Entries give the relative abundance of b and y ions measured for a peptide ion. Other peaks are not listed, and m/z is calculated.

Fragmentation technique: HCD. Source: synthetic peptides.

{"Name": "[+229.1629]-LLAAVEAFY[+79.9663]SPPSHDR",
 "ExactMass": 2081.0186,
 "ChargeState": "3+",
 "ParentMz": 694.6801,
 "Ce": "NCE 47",
 "peakList": [[175.12, 32, "y_1"], [214.11, 1, "y_3²⁺"], [290.15, 6, "y_2"], [306.15, 6, "y_5²⁺"], [343.25, 36, "b_1"], [354.67, 5, "y_6²⁺"], [427.20, 7, "y_3"], [456.34, 41, "b_2"], [514.24, 10, "y_4"], [527.38, 76, "b_3"], [598.41, 100, "b_4"], [611.29, 30, "y_5"], [697.48, 32, "b_5"], [708.34, 20, "y_6"], [795.37, 9, "y_7"], [826.52, 21, "b_6"], [897.56, 7, "b_7"], [1038.40, 2, "y_8"]]}

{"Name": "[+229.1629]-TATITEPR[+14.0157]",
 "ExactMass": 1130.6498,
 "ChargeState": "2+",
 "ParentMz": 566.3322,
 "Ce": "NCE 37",
 "peakList": [[189.13, 22, "y_1"], [286.19, 100, "y_2"], [331.22, 13, "b_1"], [402.26, 10, "b_2"], [415.23, 2, "y_3"], [503.30, 19, "b_3"], [516.28, 4, "y_4"], [616.39, 19, "b_4"], [629.36, 3, "y_5"], [717.43, 18, "b_5"], [730.41, 7, "y_6"], [801.45, 10, "y_7"], [846.48, 44, "b_6"], [943.53, 2, "b_7"]]}

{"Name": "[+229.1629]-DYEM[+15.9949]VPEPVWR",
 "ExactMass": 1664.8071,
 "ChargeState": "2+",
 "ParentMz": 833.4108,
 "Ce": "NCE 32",
 "peakList": [[175.12, 36, "y_1"], [345.20, 43, "b_1"], [361.20, 7, "y_2"], [508.26, 14, "b_2"], [557.32, 100, "y_4"], [637.30, 43, "b_3"], [783.41, 50, "y_6"], [784.34, 14, "b_4"], [882.48, 14, "y_7"], [883.41, 29, "b_5"], [1109.50, 21, "b_7"]]}

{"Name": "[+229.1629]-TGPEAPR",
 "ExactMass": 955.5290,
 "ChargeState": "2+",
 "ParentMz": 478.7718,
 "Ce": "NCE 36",
 "peakList": [[175.12, 32, "y_1"], [272.17, 19, "y_2"], [331.22, 19, "b_1"], [343.21, 53, "y_3"], [388.24, 23, "b_2"], [472.25, 2, "y_4"], [485.29, 2, "b_3"], [569.30, 11, "y_5"], [614.33, 100, "b_4"], [626.33, 31, "y_6"], [685.37, 62, "b_5"]]}

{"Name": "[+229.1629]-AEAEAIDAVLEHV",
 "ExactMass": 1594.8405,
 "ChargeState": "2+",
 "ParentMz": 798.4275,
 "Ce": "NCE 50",
 "peakList": [[255.15, 48, "y_2"], [301.21, 33, "b_1"], [384.19, 2, "y_3"], [430.25, 62, "b_2"], [501.29, 41, "b_3"], [630.33, 100, "b_4"], [701.37, 78, "b_5"], [814.45, 10, "b_6"], [929.48, 46, "b_7"], [1000.51, 8, "b_8"], [1099.58, 1, "b_9"]]}

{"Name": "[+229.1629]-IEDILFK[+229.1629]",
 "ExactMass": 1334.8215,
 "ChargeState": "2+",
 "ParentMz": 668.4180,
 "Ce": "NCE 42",
 "peakList": [[343.25, 28, "b_1"], [376.28, 49, "y_1"], [472.30, 19, "b_2"], [523.34, 34, "y_2"], [587.32, 100, "b_3"], [636.43, 23, "y_3"], [700.41, 32, "b_4"], [749.51, 17, "y_4"], [813.49, 23, "b_5"], [864.54, 6, "y_5"], [960.56, 7, "b_6"], [993.58, 9, "y_6"]]}

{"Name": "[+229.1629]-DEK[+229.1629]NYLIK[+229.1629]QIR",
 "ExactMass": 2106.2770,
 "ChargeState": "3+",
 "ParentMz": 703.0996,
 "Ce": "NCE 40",
 "peakList": [[175.12, 100, "y_1"], [288.20, 10, "y_2"], [345.20, 65, "b_1"], [416.26, 16, "y_3"], [443.81, 3, "y_5²⁺"], [473.27, 20, "b_4²⁺"], [474.24, 18, "b_2"], [500.35, 5, "y_6²⁺"], [554.81, 26, "b_5²⁺"], [581.88, 5, "y_7²⁺"], [611.35, 28, "b_6²⁺"], [638.90, 4, "y_8²⁺"], [667.89, 11, "b_7²⁺"], [773.52, 10, "y_4"], [817.53, 9, "y_9²⁺"], [831.50, 8, "b_3"], [846.52, 5, "b_8²⁺"], [882.05, 19, "y_10²⁺"], [886.60, 11, "y_5"], [945.54, 14, "b_4"], [967.09, 32, "b_10²⁺"], [999.69, 9, "y_6"], [1108.60, 6, "b_5"], [1162.75, 5, "y_7"], [1221.69, 7, "b_6"], [1276.79, 6, "y_8"]]}

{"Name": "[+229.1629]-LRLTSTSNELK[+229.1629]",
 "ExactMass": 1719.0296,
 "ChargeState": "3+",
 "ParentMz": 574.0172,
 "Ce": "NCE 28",
 "peakList": [[245.18, 3, "y_2²⁺"], [250.18, 10, "b_2²⁺"], [306.72, 3, "b_3²⁺"], [343.25, 4, "b_1"], [357.25, 5, "b_4²⁺"], [366.73, 3, "y_4²⁺"], [376.28, 100, "y_1"], [400.76, 7, "b_5²⁺"], [410.24, 2, "y_5²⁺"], [451.29, 12, "b_6²⁺"], [489.36, 81, "y_2"], [494.80, 24, "b_7²⁺"], [499.36, 2, "b_2"], [551.82, 39, "b_8²⁺"], [616.35, 94, "b_9²⁺"], [618.40, 27, "y_3"], [672.89, 22, "b_10²⁺"], [689.40, 2, "y_10²⁺"], [732.45, 13, "y_4"], [819.48, 8, "y_5"], [901.57, 2, "b_6"], [920.53, 2, "y_6"], [988.60, 4, "b_7"], [1007.56, 2, "y_7"], [1102.64, 2, "b_8"], [1108.60, 1, "y_8"], [1231.68, 2, "b_9"]]}

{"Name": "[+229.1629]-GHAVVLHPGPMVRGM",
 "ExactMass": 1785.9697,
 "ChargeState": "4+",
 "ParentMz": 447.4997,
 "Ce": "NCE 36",
 "peakList": [[150.06, 5, "y_1"], [212.63, 53, "b_2²⁺"], [248.15, 41, "b_3²⁺"], [287.19, 22, "b_1"], [297.68, 82, "b_4²⁺"], [315.19, 6, "b_7³⁺"], [345.67, 49, "y_6²⁺"], [347.22, 80, "b_5²⁺"], [347.54, 2, "b_8³⁺"], [363.18, 9, "y_3"], [366.55, 6, "b_9³⁺"], [403.76, 13, "b_6²⁺"], [422.71, 36, "y_8²⁺"], [424.25, 83, "b_2"], [462.25, 31, "y_4"], [472.29, 13, "b_7²⁺"], [491.24, 4, "y_9²⁺"], [495.29, 60, "b_3"], [549.32, 5, "b_9²⁺"], [593.29, 37, "y_5"], [594.36, 66, "b_4"], [597.32, 4, "y_11²⁺"], [690.34, 76, "y_6"], [693.42, 82, "b_5"], [747.36, 100, "y_7"], [806.51, 63, "b_6"], [844.42, 82, "y_8"], [981.48, 4, "y_9"]]}

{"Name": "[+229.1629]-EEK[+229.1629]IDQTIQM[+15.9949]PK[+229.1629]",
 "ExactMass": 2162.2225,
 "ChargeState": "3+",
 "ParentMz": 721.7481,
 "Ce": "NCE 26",
 "peakList": [[310.69, 1, "y_3²⁺"], [359.21, 2, "b_1"], [374.71, 5, "y_4²⁺"], [376.28, 2, "y_1"], [473.33, 39, "y_2"], [479.80, 4, "b_4²⁺"], [488.26, 2, "b_2"], [537.32, 100, "b_5²⁺"], [601.35, 10, "b_6²⁺"], [620.36, 12, "y_3"], [651.87, 21, "b_7²⁺"], [708.41, 39, "b_8²⁺"], [748.42, 17, "y_4"], [772.44, 37, "b_9²⁺"], [838.49, 2, "y_10²⁺"], [845.96, 32, "b_10²⁺"], [861.51, 5, "y_5"], [903.02, 3, "y_11²⁺"], [962.55, 3, "y_6"], [1073.62, 5, "b_5"], [1090.61, 32, "y_7"], [1302.73, 2, "b_7"], [1415.81, 4, "b_8"]]}

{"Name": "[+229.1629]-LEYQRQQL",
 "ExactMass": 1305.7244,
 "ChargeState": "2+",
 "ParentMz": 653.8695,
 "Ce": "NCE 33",
 "peakList": [[260.16, 18, "y_2"], [343.25, 68, "b_1"], [460.26, 90, "b_5²⁺"], [472.30, 93, "b_2"], [524.29, 39, "b_6²⁺"], [588.32, 100, "b_7²⁺"], [635.36, 57, "b_3"], [763.42, 73, "b_4"], [835.44, 75, "y_6"], [919.52, 19, "b_5"], [964.48, 84, "y_7"]]}

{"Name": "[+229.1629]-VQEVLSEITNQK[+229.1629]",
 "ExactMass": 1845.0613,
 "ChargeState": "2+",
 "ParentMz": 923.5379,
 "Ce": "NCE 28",
 "peakList": [[329.24, 100, "b_1"], [376.28, 55, "y_1"], [457.30, 38, "b_2"], [504.33, 29, "y_2"], [586.34, 76, "b_3"], [618.38, 35, "y_3"], [685.41, 80, "b_4"], [719.42, 57, "y_4"], [759.42, 4, "y_11²⁺"], [798.49, 72, "b_5"], [832.51, 44, "y_5"], [885.52, 27, "b_6"], [961.55, 25, "y_6"], [1014.57, 39, "b_7"], [1048.58, 51, "y_7"], [1127.65, 31, "b_8"], [1161.67, 56, "y_8"], [1228.70, 14, "b_9"], [1260.74, 21, "y_9"], [1342.74, 10, "b_10"], [1389.78, 12, "y_10"], [1470.80, 11, "b_11"]]}

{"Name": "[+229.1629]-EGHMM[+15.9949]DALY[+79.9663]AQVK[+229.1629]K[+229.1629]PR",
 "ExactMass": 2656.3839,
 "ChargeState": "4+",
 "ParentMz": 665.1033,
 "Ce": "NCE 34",
 "peakList": [[175.12, 11, "y_1"], [272.17, 28, "y_2"], [277.15, 82, "b_3²⁺"], [315.22, 7, "y_3²⁺"], [329.57, 3, "y_4³⁺"], [342.67, 45, "b_4²⁺"], [359.21, 11, "b_1"], [362.59, 2, "y_5³⁺"], [405.28, 1, "y_6³⁺"], [416.19, 30, "b_5²⁺"], [416.23, 15, "b_2"], [428.96, 5, "y_7³⁺"], [473.70, 87, "b_6²⁺"], [493.85, 12, "y_4²⁺"], [509.22, 51, "b_7²⁺"], [509.97, 5, "y_8³⁺"], [543.38, 8, "y_5²⁺"], [547.66, 13, "y_9³⁺"], [553.29, 100, "b_3"], [565.76, 8, "b_8²⁺"], [571.34, 50, "y_10³⁺"], [607.41, 12, "y_6²⁺"], [609.68, 7, "y_11³⁺"], [642.93, 34, "y_7²⁺"], [658.69, 9, "y_12³⁺"], [684.33, 13, "b_4"], [687.28, 5, "b_9²⁺"], [702.37, 15, "y_13³⁺"], [764.44, 35, "y_8²⁺"], [796.08, 3, "b_14³⁺"], [820.99, 29, "y_9²⁺"], [828.43, 4, "b_15³⁺"], [856.50, 28, "y_10²⁺"], [914.02, 24, "y_11²⁺"], [946.40, 4, "b_6"], [987.54, 4, "y_12²⁺"], [1017.43, 2, "b_7"]]}

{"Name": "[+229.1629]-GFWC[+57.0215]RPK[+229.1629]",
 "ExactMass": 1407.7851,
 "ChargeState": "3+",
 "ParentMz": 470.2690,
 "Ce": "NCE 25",
 "peakList": [[237.17, 25, "y_2²⁺"], [287.19, 4, "b_1"], [315.22, 4, "y_3²⁺"], [376.28, 18, "y_1"], [395.23, 2, "y_4²⁺"], [434.26, 19, "b_2"], [468.74, 65, "b_5²⁺"], [473.33, 100, "y_2"], [488.27, 3, "y_5²⁺"], [517.27, 8, "b_6²⁺"], [561.81, 5, "y_6²⁺"], [620.34, 31, "b_3"], [780.37, 8, "b_4"]]}